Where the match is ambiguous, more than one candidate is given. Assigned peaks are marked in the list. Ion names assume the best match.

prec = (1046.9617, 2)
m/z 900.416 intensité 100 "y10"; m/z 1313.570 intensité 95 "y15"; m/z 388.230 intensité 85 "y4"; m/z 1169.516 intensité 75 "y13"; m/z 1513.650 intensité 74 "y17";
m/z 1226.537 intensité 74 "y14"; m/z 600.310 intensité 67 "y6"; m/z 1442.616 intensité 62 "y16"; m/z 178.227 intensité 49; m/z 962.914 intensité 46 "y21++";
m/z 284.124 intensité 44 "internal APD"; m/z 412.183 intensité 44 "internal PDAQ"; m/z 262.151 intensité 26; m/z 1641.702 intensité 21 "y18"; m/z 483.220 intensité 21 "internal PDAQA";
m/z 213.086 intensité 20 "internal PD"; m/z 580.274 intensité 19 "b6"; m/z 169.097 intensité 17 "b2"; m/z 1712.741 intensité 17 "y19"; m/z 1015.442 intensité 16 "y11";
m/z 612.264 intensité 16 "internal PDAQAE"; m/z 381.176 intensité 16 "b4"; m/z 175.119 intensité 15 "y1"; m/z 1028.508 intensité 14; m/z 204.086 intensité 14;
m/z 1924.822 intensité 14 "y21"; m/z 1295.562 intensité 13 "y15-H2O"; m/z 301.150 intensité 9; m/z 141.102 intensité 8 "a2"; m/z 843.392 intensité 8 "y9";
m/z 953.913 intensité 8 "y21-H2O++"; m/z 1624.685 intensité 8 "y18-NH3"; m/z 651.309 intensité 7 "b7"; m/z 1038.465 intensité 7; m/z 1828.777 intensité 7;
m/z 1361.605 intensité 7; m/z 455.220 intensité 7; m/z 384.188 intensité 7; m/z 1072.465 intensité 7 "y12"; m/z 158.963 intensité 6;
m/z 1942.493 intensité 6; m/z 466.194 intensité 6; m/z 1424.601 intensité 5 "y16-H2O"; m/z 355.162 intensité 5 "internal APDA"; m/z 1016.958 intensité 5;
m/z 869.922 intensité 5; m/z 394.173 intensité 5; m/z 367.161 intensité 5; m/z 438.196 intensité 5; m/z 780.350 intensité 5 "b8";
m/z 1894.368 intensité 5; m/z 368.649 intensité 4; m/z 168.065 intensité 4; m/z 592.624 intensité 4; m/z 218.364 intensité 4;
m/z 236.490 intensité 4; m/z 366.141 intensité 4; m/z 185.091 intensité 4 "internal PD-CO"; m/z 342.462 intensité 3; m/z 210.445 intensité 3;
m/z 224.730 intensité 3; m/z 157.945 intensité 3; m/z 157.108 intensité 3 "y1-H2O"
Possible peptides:
  PAPDAQAESGPGDGGGEPDGGVR, 0.99
PTMs: none; Chemical formula: C84H129N27O36; Calculated monoisotopic mass: 2091.9094 Da; Mass error: -0.2 ppm; Order not shown by the fragments: P1-A2, P3-D4, G15-E17, P18-D19, G20-V22

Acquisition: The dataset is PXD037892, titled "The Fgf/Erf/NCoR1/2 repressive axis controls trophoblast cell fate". Biological source: Mus musculus. Conditions of this sample: strain: TSGFP trophoblast stem cell line; material: trophoblast stem cells; genotype: Tbl1x-3xFlag overexpression; treatment: PD0325901; dose: 3 µM; extract: anti-FLAG co-immunoprecipitation of nuclear extract, on-bead digest; method: Orbitrap Fusion Lumos. Protein digestion was performed with trypsin. For these spectra the fragmentation method was HCD.